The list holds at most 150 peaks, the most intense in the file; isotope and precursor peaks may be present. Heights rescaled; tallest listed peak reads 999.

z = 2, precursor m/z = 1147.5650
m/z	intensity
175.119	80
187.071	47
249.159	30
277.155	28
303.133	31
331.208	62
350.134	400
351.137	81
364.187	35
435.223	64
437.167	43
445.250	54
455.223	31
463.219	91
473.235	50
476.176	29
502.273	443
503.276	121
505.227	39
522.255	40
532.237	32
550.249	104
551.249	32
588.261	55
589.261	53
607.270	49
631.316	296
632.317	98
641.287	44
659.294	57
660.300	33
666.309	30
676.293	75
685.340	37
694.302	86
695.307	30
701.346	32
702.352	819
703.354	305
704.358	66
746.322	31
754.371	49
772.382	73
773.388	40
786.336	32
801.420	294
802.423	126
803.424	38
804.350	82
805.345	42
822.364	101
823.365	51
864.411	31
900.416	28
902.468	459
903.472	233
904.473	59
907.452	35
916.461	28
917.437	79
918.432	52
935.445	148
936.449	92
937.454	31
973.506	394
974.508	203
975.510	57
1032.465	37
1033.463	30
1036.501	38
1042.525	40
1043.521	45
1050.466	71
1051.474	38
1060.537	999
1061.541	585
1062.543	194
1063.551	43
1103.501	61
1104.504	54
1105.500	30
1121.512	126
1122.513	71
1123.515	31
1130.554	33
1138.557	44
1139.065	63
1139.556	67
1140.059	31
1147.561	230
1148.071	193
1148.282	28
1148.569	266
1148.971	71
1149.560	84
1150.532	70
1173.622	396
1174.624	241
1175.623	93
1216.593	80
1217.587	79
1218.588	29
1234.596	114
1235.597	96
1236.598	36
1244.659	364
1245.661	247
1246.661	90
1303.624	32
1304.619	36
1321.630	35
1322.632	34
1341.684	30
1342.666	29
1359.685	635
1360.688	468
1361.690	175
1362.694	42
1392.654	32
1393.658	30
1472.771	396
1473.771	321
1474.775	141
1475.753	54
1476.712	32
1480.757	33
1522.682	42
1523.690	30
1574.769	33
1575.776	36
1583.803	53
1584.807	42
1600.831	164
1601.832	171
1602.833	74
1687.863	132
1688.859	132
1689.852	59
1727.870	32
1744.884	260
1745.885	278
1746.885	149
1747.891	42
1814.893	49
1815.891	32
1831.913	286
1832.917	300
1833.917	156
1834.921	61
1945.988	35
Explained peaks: y1 at 175.119, b2 at 187.071, internal YL-CO at 249.159, internal YL at 277.155, y2 at 331.208, b3 at 350.134, b3 13C at 351.137, internal YLS at 364.187, a4 at 435.223, y3 at 445.250, b4 at 463.219, y4 at 502.273, y4 13C at 503.276, a5 at 522.255, b5-H2O at 532.237, b5 at 550.249, b5 13C at 551.249, b6 at 607.270, y5 at 631.316, y5 13C at 632.317, a7 at 666.309, b7-H2O at 676.293, b7 at 694.302, b7 13C at 695.307, y6 at 702.352, y6 13C at 703.354, y6 13C2 at 704.358, y7 at 801.420, y7 13C at 802.423, y7 13C2 at 803.424, b8-H2O at 804.350, b8 at 822.364, b8 13C at 823.365, y8 at 902.468, y8 13C at 903.472, y8 13C2 at 904.473, y18-H2O^2+ at 907.452, y18^2+ at 916.461, b9-H2O at 917.437, b9 at 935.445, b9 13C at 936.449, b9 13C2 at 937.454, y9 at 973.506, y9 13C at 974.508, y9 13C2 at 975.510, b10-H2O at 1032.465, b10-H2O 13C at 1033.463, y10-H2O at 1042.525, y10-H2O 13C at 1043.521, b10 at 1050.466, b10 13C at 1051.474, y10 at 1060.537, y10 13C at 1061.541, y10 13C2 at 1062.543, y10 13C3 at 1063.551, b11-H2O at 1103.501, b11-H2O 13C at 1104.504, b11-H2O 13C2 at 1105.500, b11 at 1121.512, b11 13C at 1122.513, b11 13C2 at 1123.515, precursor-H2O^2+ at 1138.557, precursor-H2O^2+ 13C at 1139.065, precursor^2+ at 1147.561, precursor^2+ 13C at 1148.071, precursor^2+ 13C2 at 1148.569, y11 at 1173.622, y11 13C at 1174.624, y11 13C2 at 1175.623, b12-H2O at 1216.593, b12-H2O 13C at 1217.587, b12-H2O 13C2 at 1218.588, b12 at 1234.596, b12 13C at 1235.597, b12 13C2 at 1236.598, y12 at 1244.659, y12 13C at 1245.661, y12 13C2 at 1246.661, b13-H2O at 1303.624, b13-H2O 13C at 1304.619, b13 at 1321.630, b13 13C at 1322.632, y13-H2O at 1341.684, y13-NH3 at 1342.666, y13 at 1359.685, y13 13C at 1360.688, y13 13C2 at 1361.690, y13 13C3 at 1362.694, b14 at 1392.654, b14 13C at 1393.658, y14 at 1472.771, y14 13C at 1473.771, y14 13C2 at 1474.775, b16-H2O at 1574.769, b16-H2O 13C at 1575.776, y15-NH3 at 1583.803, y15-NH3 13C at 1584.807, y15 at 1600.831, y15 13C at 1601.832, y15 13C2 at 1602.833, y16 at 1687.863, y16 13C at 1688.859, y16 13C2 at 1689.852, y17 at 1744.884, y17 13C at 1745.885, y17 13C2 at 1746.885, y17 13C3 at 1747.891, y18-NH3 at 1814.893, y18-NH3 13C at 1815.891, y18 at 1831.913, y18 13C at 1832.917, y18 13C2 at 1833.917, y18 13C3 at 1834.921
ID: GEYLSGSQLDALSATVAEGNK(fo)R (fairly confident, 90%)
Mods: formylation on K21
Chemical formula: C96H156N28O37
Mass error: -1.4 ppm
Protein's organism: Synechocystis sp.
Measured neutral mass: 2293.115 Da
Order not fixed by the main ion series: G1-E2

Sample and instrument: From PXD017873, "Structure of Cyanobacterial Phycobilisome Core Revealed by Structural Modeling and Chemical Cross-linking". The sample was prepared from Synechocystis sp. PCC 6803 substr. GT-S. Protease: trypsin. Spectra were acquired on Q Exactive HF.